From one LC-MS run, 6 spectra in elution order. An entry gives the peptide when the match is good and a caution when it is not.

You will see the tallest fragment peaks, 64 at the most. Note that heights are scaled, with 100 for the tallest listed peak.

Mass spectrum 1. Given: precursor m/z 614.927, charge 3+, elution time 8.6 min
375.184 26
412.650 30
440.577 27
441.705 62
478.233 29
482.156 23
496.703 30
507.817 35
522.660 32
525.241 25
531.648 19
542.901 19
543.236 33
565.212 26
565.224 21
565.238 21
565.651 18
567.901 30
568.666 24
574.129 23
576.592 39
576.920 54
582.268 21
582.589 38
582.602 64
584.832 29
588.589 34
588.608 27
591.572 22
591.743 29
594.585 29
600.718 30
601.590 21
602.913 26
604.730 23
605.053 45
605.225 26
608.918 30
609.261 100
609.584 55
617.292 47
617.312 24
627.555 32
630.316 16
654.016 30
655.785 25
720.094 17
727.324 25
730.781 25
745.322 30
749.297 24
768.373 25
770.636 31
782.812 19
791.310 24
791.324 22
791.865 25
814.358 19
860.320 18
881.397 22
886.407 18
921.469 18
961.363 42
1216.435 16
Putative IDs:
  DTHRKEDTY[Phospho]PEESR (0.90)
Modified residues: phosphorylation on Y9; Cleavages seen: 6 of 13; Order not shown by the fragments: D1-T2, R4-D7, P10-E12, S13-R14
Labelled peaks:
b6-H2O++: 375.184
b7++: 441.705
y12+++: 542.901
y12+++ isotope: 543.236
p-H3PO4+++: 582.268
b9-H2O++: 604.730
b9-NH3++: 605.225
p-H2O+++: 608.918
p-NH3+++: 609.261
y5: 617.292
y11++: 745.322
b12-NH3++: 782.812
b12++: 791.310
y6: 860.320
y7: 961.363

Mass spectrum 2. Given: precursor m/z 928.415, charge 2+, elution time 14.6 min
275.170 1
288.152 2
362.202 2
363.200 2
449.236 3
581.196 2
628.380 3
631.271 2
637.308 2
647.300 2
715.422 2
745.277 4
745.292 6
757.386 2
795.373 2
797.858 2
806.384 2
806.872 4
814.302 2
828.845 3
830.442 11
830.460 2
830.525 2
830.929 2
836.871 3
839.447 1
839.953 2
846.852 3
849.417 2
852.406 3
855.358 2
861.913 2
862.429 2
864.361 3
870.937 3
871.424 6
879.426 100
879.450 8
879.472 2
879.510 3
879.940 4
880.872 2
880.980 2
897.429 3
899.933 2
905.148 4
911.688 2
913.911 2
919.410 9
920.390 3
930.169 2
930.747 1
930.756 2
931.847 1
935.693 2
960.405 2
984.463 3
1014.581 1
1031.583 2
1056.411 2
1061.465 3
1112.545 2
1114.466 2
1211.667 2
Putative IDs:
  LS[Phospho]SLRASTSKS[Phospho]ESSQK (0.35)
  LSS[Phospho]LRASTSKS[Phospho]ESSQK (0.25)
  LSSLRAS[Phospho]TSKS[Phospho]ESSQK (0.15)
  LS[Phospho]SLRASTSKSES[Phospho]SQK (0.05)
Labelled peaks for the leading candidate:
y2: 275.170
y3: 362.202
y4: 449.236
b11-NH3++: 631.271
b5: 637.308
y6-H3PO4: 647.300
y6: 745.277
b7: 795.373
b15-H3PO4++: 806.384
b15-NH3++: 846.852
b15++: 855.358
y8-H3PO4: 862.429
p-H3PO4++: 879.426
p-H2O++: 919.410
y8: 960.405
y9: 1061.465

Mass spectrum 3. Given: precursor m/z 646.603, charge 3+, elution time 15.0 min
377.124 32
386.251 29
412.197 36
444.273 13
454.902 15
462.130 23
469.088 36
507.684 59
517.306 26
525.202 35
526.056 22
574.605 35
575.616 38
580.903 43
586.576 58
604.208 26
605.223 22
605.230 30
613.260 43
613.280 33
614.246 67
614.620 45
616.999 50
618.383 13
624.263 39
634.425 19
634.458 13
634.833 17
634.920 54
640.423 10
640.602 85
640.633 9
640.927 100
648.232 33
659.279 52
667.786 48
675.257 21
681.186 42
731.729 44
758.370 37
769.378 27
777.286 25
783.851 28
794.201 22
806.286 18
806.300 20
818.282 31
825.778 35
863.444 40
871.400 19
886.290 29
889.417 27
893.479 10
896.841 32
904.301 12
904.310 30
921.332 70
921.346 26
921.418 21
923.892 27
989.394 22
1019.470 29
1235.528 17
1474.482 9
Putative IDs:
  KTGVAGEDMQDNSGTY[Phospho]GK (0.90)
Modified residues: phosphorylation on Y16; Cleavages seen: 6 of 17; Order not shown by the fragments: K1-E7, N12-S13, G14-K18
Labelled peaks:
y9++: 525.202
y5: 605.230
p-H2O+++: 640.602
p-NH3+++: 640.927
y11++: 648.232
b8: 758.370
y7: 806.300
b9-H2O: 871.400
b9: 889.417
y17-NH3++: 896.841
y8-NH3: 904.310
y8: 921.332

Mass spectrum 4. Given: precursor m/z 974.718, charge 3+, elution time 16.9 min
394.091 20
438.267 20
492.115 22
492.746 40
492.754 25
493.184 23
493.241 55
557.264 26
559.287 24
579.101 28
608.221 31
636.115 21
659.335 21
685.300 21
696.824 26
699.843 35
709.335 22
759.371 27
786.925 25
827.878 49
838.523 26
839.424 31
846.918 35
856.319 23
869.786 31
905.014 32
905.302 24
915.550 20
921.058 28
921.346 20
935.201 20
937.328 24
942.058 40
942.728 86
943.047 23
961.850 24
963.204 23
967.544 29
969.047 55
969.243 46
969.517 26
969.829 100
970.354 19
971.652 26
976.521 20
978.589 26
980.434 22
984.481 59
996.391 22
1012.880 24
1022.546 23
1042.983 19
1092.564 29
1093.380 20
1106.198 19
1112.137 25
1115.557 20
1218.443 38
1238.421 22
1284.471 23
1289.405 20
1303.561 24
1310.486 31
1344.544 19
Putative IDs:
  T[Phospho]TES[Phospho]GSDSESKPDQEAEPQEAAGAQGR (0.15)
  T[Phospho]TESGS[Phospho]DSESKPDQEAEPQEAAGAQGR (0.10)
  TTES[Phospho]GS[Phospho]DSESKPDQEAEPQEAAGAQGR (0.10)
  TT[Phospho]ES[Phospho]GSDSESKPDQEAEPQEAAGAQGR (0.05)
Labelled peaks for the leading candidate:
y10++: 492.746
y11++: 557.264
y6: 559.287
b4: 579.101
y8: 759.371
b16-H3PO4++: 856.319
b15++: 869.786
b16++: 905.302
p-H3PO4+++: 942.058
p-NH3+++: 969.047
b17++: 969.829
y10: 984.481
y20++: 1042.983

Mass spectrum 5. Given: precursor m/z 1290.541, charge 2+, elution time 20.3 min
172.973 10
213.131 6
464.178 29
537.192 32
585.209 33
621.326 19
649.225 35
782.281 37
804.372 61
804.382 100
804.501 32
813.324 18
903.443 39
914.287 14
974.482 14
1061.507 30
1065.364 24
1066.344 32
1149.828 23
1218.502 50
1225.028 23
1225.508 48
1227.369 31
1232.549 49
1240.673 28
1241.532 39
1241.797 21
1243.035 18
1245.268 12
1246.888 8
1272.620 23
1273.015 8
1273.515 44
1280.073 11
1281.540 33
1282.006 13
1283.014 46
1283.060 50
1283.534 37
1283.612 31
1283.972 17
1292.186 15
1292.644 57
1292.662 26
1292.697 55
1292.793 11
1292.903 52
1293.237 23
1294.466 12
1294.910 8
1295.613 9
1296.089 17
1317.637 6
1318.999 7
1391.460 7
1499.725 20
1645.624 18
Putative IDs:
  QENSSNSS[Phospho]PAPEPNSAVPSDGTEAK (0.40)
  QENSSNS[Phospho]SPAPEPNSAVPSDGTEAK (0.20)
  QENS[Phospho]SNSSPAPEPNSAVPSDGTEAK (0.15)
  QENSS[Phospho]NSSPAPEPNSAVPSDGTEAK (0.15)
Labelled peaks for the leading candidate:
y8: 804.372
y9: 903.443
b8: 914.287
y10: 974.482
y11: 1061.507
b10-NH3: 1065.364
p-H3PO4++: 1241.532
y13: 1272.620
p-H2O++: 1281.540
p-NH3++: 1282.006

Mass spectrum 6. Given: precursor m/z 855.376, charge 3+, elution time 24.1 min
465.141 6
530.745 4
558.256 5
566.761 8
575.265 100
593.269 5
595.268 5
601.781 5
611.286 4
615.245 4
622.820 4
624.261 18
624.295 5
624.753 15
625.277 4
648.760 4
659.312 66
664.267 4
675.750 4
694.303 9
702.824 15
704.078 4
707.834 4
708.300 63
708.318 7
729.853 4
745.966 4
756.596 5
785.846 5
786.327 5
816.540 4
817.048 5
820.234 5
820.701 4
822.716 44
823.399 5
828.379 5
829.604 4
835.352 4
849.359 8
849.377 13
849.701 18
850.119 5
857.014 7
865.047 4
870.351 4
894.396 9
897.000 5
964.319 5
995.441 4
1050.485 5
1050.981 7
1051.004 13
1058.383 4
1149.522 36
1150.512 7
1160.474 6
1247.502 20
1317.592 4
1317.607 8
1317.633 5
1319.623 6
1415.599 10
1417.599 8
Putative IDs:
  AS[Phospho]PEPQRENASPAPGTTAEEAMSR (0.90)
Modified residues: phosphorylation on S2; Cleavages seen: 7 of 23; Order not shown by the fragments: A1-E4, P5-A10, P12-A13, P14-G15, T17-E19, E20-R24
Labelled peaks:
b4: 465.141
y11++: 575.265
y5: 593.269
y12-H2O++: 601.781
b11-H2O++: 615.245
b11++: 624.261
y13++: 659.312
b12-NH3++: 664.267
y14-NH3++: 694.303
y14++: 702.824
b14-H3PO4++: 707.834
b13++: 708.300
p-H3PO4+++: 822.716
p-H2O+++: 849.377
p-NH3+++: 849.701
y8: 894.396
y9: 995.441
y20++: 1050.485
y20++ isotope: 1050.981
y11: 1149.522
b10: 1160.474
b11: 1247.502
y13: 1317.607
b13: 1415.599

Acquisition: The sample originates from Homo sapiens. HEK293T cells expressing GFP-fused SRC kinase domain variants were compared with GFP-only control cells. Phosphopeptides were enriched and analysed by phosphoproteomics to study the effects of the variants. Recorded for this sample: strain: HEK293T; material: cell lysate; extract: TiO2 phosphopeptide enrichment. Cleavage enzyme: trypsin.